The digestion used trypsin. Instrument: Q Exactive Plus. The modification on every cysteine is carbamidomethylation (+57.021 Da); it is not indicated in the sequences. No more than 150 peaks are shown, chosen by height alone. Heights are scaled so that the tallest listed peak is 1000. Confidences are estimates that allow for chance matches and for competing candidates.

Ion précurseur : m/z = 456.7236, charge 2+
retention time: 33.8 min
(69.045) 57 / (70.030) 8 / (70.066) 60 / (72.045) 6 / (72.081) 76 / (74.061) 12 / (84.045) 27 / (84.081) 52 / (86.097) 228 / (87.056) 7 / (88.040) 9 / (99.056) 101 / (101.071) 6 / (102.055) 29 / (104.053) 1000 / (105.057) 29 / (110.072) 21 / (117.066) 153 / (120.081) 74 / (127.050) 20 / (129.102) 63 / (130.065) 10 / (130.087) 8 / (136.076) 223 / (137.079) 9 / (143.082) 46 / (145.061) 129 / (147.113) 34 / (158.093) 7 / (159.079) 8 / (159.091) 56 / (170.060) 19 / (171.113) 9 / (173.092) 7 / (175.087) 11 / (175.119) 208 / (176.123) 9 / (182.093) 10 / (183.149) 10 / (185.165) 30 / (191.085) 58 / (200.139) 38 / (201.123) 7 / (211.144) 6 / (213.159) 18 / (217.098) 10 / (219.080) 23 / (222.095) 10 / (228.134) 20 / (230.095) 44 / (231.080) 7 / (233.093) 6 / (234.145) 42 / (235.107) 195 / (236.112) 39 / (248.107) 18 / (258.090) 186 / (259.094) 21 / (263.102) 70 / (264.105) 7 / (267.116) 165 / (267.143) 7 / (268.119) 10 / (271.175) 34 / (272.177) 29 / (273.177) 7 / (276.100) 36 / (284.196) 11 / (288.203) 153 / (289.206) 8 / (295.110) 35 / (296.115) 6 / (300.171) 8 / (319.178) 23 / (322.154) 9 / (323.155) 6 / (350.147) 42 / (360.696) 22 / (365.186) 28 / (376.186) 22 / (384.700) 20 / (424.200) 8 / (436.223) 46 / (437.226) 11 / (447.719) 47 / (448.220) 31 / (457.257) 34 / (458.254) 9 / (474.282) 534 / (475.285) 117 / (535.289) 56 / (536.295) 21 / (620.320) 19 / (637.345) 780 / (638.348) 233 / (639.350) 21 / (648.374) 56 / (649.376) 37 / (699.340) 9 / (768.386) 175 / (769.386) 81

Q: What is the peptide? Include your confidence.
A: GSMYWLR [99%]

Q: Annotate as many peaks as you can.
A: 86.097 imm L/I, 104.053 imm M, 105.057 imm M 13C, 117.066 a2, 127.050 b2-H2O, 136.076 imm Y, 137.079 imm Y 13C, 145.061 b2, 158.093 y1-NH3, 159.091 imm W, 175.119 y1, 176.123 y1 13C, 191.085 internal SM-CO, 219.080 internal SM, 248.107 a3, 258.090 b3-H2O, 259.094 b3-H2O 13C, 267.116 internal MY-CO, 268.119 internal MY-CO 13C, 271.175 y2-NH3, 272.177 internal WL-CO, 273.177 internal WL-CO 13C, 276.100 b3, 288.203 y2, 289.206 y2 13C, 295.110 internal MY, 296.115 internal MY 13C, 300.171 internal WL, 319.178 y4(2+), 322.154 internal YW-CO, 350.147 internal YW, 376.186 y5-NH3(2+), 384.700 y5(2+), 447.719 precursor-H2O(2+), 448.220 precursor-H2O(2+) 13C, 474.282 y3, 475.285 y3 13C, 620.320 y4-NH3, 637.345 y4, 638.348 y4 13C, 639.350 y4 13C2, 768.386 y5, 769.386 y5 13C
Another precursor seems to contribute: DFLVAMSK, charge 2, m/z 455.74; its peaks: 147.113 y1, 234.145 y2, 263.102 b2, 365.186 y3, 436.223 y4, 535.289 y5, 648.374 y6